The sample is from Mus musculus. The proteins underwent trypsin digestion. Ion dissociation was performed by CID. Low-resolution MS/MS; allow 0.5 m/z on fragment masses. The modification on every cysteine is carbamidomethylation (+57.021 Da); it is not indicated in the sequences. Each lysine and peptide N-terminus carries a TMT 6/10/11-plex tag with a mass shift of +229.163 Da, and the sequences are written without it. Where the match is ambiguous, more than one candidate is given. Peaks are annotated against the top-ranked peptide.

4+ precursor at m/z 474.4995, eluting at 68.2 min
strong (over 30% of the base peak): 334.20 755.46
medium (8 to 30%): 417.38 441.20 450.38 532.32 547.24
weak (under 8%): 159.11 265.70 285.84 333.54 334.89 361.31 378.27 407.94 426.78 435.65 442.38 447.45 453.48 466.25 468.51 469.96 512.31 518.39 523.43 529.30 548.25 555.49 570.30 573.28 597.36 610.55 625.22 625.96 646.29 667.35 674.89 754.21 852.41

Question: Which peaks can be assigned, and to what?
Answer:
- 361.31: y3
- 547.24: y4
- 573.28: b3
- 532.32: b7(2+)
- 625.22: b8(2+)
- 674.89: b9(2+)
- 450.38: b9(3+)
- 523.43: b7-18(2+)
- 548.25: y4+i

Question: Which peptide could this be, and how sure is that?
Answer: TLEEHSHWVWSVR, probability 99%

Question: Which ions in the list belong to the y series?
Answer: y3 and y4.

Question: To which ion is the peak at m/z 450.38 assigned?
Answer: The peak at m/z 450.38 is the ion b9(3+), which here means the first 9 residues (TLEEHSHWV), charge 3+.